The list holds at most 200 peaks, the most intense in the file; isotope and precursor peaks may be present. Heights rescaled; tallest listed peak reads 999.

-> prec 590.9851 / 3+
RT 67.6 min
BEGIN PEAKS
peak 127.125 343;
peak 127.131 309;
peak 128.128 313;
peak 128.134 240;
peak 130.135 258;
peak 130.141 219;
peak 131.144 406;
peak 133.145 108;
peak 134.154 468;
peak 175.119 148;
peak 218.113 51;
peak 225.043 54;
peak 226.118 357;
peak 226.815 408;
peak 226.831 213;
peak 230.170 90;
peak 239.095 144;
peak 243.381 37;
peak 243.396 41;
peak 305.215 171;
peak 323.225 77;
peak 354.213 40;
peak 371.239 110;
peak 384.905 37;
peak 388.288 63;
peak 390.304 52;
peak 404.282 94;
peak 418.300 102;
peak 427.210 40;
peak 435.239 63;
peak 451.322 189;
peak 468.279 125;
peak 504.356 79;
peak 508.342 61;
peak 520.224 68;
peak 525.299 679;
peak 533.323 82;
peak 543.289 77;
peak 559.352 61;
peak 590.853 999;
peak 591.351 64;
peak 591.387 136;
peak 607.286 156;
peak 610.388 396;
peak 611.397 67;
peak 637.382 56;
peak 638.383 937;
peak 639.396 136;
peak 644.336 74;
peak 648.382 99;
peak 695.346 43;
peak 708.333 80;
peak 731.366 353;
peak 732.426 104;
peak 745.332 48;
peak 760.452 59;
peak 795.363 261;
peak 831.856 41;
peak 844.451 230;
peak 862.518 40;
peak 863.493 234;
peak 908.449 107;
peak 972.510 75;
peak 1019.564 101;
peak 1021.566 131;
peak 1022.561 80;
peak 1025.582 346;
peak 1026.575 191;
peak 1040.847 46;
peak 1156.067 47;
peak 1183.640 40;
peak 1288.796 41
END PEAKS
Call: [+304.2071]-YGIPQISTGDM[+15.9949]LR, probability 99%
Modifications: a TMTpro tag on the N-terminus and oxidation on M11 | Monoisotopic mass: 1769.9307 Da | Precursor error: +1.6 ppm | Bonds covered: 9 of 12 | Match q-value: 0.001 | Neutral mass: 1769.933 Da | Residues the ladder does not order: P4-Q5, G9-D10, M11-L12
Ion assignments:
m/z 175.12: y1
m/z 435.24: y3
m/z 607.29: y5
m/z 708.33: y6
m/z 795.36: y7
m/z 908.45: y8
m/z 468.28: b1
m/z 525.30: b2
m/z 638.38: b3
m/z 863.49: b5
m/z 371.24: y3-CH4SO
m/z 543.29: y5-CH4SO
m/z 644.34: y6-CH4SO
m/z 731.37: y7-CH4SO
m/z 844.45: y8-CH4SO
m/z 972.51: y9-CH4SO
m/z 610.39: a3
m/z 305.22: tag ion
m/z 127.13: reporter ion
m/z 127.13: reporter ion
m/z 128.13: reporter ion
m/z 128.13: reporter ion
m/z 130.14: reporter ion
m/z 130.14: reporter ion
m/z 131.14: reporter ion
m/z 133.15: reporter ion
m/z 134.15: reporter ion
m/z 611.40: a3 13C

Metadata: Proteins were cut into peptides with trypsin. MS used: Orbitrap Fusion Lumos.